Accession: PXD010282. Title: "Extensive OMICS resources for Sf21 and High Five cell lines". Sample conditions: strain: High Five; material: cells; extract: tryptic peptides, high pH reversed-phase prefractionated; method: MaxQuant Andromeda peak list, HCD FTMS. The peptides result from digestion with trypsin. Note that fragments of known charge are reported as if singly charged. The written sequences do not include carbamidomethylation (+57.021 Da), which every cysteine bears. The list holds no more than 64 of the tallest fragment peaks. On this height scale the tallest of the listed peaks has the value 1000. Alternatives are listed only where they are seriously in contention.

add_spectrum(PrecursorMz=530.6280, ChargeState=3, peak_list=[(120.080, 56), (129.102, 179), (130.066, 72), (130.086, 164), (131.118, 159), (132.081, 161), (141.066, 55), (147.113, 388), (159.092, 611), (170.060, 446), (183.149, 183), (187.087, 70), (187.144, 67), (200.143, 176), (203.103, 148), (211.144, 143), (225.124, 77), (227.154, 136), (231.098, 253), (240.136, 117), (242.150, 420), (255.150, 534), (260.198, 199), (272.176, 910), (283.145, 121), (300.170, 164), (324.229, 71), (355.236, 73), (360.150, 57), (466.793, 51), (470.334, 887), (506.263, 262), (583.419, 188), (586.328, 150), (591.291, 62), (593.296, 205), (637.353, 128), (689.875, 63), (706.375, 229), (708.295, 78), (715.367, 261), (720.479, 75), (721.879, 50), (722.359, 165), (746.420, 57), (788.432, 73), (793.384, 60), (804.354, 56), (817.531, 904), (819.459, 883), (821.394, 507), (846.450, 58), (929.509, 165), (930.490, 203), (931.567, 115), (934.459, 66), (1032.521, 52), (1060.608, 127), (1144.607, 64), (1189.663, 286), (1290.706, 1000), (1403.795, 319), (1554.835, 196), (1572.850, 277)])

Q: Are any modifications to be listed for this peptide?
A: No, none.

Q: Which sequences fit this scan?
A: WLTEENPHIPLLK (fairly confident); alternatively WLTEENPHIPLIK (doubtful)
The I/L forms fit the peaks equally well.

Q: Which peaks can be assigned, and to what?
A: 129.102 -> y(1)-H2O; 130.086 -> y(1)-NH3; 147.113 -> y(1); 159.092 -> Imm-W; 183.149 -> int IP-CO; 187.144 -> y(3)++; 203.103 -> int TE-CO; 211.144 -> int IP; 227.154 -> y(4)-NH3++; 231.098 -> int TE; 260.198 -> y(2); 272.176 -> a(2); 300.170 -> b(2); 324.229 -> int IPL; 470.334 -> y(4); 583.419 -> y(5); 586.328 -> y(10)-H2O++; 637.353 -> y(11)-NH3++; 720.479 -> y(6); 817.531 -> y(7); 931.567 -> y(8); 1060.608 -> y(9); 1189.663 -> y(10); 1290.706 -> y(11); 1403.795 -> y(12)